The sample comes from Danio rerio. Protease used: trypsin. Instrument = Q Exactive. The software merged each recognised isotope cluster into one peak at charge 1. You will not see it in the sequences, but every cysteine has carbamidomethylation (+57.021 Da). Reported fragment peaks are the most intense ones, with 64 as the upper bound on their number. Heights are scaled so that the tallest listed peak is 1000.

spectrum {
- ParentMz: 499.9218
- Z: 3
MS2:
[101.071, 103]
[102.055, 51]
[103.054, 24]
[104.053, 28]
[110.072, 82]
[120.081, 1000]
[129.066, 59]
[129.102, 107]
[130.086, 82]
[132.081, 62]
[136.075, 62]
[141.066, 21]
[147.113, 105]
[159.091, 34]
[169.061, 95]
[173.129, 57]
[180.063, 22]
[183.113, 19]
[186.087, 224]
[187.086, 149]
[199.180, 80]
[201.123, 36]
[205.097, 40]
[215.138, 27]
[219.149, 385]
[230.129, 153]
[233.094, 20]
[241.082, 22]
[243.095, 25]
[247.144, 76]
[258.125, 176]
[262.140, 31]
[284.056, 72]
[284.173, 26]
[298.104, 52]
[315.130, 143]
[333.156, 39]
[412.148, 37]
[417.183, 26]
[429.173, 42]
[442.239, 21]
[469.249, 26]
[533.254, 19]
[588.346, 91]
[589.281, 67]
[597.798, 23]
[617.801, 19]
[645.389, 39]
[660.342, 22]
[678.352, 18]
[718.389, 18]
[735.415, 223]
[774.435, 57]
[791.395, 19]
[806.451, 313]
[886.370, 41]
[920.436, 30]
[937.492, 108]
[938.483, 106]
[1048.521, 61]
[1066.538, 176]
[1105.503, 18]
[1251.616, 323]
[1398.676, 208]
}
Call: VFGQEMAFGRIDK (firm)
Modified residues: none; Formula: C67H104N18O19S; Calculated mass: 1496.7446 Da; Share of listed intensity explained: 68%; Bonds covered: 10 of 12; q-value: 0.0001; Protein: Vitellogenin 2 (vtg2, Q1MTC4); Organism: Danio rerio; Residues whose order the peaks leave open: G9-I11
Annotation: {"147.11": "y1", "262.14": "y2", "588.35": "y5", "735.42": "y6", "806.45": "y7", "937.49": "y8", "469.25": "y8(2+)", "1066.54": "y9", "597.80": "y10(2+)", "1251.62": "y11", "1398.68": "y12", "247.14": "b2", "129.10": "y1-H2O", "130.09": "y1-NH3", "718.39": "y6-NH3", "1048.52": "y9-H2O", "617.80": "y11-NH3(2+)", "219.15": "a2", "186.09": "internal-GQ", "205.10": "internal-FG", "315.13": "internal-GQE", "333.16": "internal-FGQ", "442.24": "internal-GRID", "101.07": "immonium Q", "102.06": "immonium E", "104.05": "immonium M", "120.08": "immonium F"}